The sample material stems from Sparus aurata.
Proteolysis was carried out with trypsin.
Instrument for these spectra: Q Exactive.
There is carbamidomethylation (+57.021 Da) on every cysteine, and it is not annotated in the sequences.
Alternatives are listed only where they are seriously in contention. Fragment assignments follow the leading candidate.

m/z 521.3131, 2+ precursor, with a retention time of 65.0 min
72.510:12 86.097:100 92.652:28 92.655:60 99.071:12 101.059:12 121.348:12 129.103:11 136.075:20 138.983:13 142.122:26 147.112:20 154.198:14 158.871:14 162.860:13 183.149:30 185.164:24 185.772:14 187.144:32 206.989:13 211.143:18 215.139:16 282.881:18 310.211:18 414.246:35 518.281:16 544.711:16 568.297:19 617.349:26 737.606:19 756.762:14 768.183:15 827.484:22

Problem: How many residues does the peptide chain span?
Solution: It contains 9 residues.

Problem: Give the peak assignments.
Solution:
147.112 y1 +K
518.281 y4 +EEI
617.349 y5 +V
827.484 y7 +PL
414.246 y7²⁺
215.139 b2 +IT
129.103 y1-H2O
187.144 a2
310.211 int. PLV
568.297 int. PLVEE
86.097 imm L/I

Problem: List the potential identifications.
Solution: ITPLVEEIK
P(correct): 99%
Other candidates: nothing close

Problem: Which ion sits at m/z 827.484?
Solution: What appears at m/z 827.484 is y7, namely the last 7 residues (PLVEEIK), charge 1+.

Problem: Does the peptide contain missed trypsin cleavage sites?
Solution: Missed sites: 0.

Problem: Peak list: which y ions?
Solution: y1, y4, y5 and y7.

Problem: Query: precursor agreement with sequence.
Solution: Using the theoretical m/z of 521.3132, one obtains an error of -0.1 ppm.